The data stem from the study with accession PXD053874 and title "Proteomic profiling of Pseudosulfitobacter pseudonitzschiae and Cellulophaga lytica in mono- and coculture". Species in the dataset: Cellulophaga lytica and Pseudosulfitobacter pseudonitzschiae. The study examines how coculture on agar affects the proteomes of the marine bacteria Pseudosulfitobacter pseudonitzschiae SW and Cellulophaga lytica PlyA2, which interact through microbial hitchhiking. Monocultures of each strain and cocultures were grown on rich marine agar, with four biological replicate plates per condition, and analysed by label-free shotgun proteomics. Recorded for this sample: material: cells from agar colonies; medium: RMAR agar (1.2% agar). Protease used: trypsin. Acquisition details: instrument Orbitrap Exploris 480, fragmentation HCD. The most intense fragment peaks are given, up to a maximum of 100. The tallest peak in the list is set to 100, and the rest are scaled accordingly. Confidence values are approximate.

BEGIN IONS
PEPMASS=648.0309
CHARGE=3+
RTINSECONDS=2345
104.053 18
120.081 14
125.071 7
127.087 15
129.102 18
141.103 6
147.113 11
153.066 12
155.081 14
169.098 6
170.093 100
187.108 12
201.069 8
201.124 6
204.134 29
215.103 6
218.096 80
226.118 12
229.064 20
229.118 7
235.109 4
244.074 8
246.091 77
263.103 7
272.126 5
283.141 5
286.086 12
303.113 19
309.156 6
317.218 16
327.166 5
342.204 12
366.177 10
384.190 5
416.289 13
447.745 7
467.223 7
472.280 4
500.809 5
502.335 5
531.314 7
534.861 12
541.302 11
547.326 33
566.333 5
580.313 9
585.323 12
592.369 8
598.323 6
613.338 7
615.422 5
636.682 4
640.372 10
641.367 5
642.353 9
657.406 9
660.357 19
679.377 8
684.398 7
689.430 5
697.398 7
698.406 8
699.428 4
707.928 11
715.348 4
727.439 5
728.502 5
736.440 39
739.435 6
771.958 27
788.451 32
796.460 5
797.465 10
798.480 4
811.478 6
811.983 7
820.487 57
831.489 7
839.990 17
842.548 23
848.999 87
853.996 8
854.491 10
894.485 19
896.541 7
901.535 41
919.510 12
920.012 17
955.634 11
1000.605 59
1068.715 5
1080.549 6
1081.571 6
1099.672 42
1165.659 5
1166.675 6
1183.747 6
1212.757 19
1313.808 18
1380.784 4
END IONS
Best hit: NMGPAGTTLVVIKEDVLGK
Est. probability: 0.99
Could also be: none
Matched intensity: 64%; Protein match: Phosphoserine aminotransferase (serC, F0RCS5); Protein positions: 192-210; Protein's organism: Cellulophaga lytica; Observed mass: 1941.071 Da; Residues the ladder does not order: N1-M2
Peak annotations: 848.999 y17²⁺ | 218.096 a2 | 246.091 b2 | 1000.605 y9 | 820.487 y16²⁺ | 1099.672 y10 | 901.535 y8 | 736.440 y14²⁺ | 547.326 y16³⁺ | 788.451 y7 | 204.134 y2 | 771.958 y15²⁺ | 229.064 b2-NH3 | 1212.757 y11 | 303.113 b3 | 660.357 y6 | 104.053 M immonium | 1313.808 y12 | 129.102 y1-H2O | 839.990 y17-H2O²⁺ | 317.218 y3 | 127.087 int GP-CO | 155.081 int GP | 416.289 y4 | 187.108 y2-NH3 | 226.118 int GPA | 286.086 b3-NH3 | 541.302 int PAGTTL | 147.113 y1 | 707.928 y13²⁺ | 642.353 parent-NH3³⁺ | 657.406 y12²⁺ | 531.314 y5 | 811.983 y16-H2O²⁺ 13C | 141.103 int PA-CO | 169.098 int PA | 811.478 y16-H2O²⁺ | 215.103 int DV | 566.333 y17³⁺ | 500.809 y9²⁺ | 283.141 int GPAG | 727.439 y14-H2O²⁺ | 327.166 int PAGT